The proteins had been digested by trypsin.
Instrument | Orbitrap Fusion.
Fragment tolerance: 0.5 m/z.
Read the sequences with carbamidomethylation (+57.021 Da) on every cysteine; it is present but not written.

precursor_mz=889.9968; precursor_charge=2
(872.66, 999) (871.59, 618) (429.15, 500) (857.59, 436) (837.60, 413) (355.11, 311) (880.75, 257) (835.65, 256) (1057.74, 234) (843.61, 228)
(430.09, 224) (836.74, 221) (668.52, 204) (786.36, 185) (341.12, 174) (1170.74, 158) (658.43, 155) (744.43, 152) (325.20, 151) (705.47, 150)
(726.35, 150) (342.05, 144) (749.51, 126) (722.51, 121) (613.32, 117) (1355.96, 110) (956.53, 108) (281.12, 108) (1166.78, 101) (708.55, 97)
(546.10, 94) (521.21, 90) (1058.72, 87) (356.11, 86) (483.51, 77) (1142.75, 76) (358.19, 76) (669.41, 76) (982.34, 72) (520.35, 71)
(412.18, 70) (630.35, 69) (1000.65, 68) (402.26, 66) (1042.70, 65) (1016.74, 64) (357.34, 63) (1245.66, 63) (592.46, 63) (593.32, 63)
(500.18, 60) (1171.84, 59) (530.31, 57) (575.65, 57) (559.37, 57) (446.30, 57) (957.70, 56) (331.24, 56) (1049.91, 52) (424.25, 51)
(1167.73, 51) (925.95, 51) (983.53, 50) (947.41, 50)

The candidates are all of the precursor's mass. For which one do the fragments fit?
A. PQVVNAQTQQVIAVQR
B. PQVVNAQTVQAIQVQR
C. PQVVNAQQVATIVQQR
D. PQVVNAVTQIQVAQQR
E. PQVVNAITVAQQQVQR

E, peptide PQVVNAITVAQQQVQR. Matching b and y ions: 6 for A, 7 for B, 7 for C, 5 for D and 12 for E.

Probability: 99%
Peaks accounted for: 857.59 = y_7, 1057.74 = y_9, 786.36 = y_6, 1170.74 = y_10, 658.43 = y_5, 325.20 = b_3, 705.47 = b_7-17, 722.51 = b_7, 1355.96 = y_12, 956.53 = y_8, 521.21 = b_5-17, 1058.72 = y_9+i, 520.35 = b_5-18, 402.26 = y_3, 592.46 = b_6-17, 1171.84 = y_10+i, 530.31 = y_4, 957.70 = y_8+i, 424.25 = b_4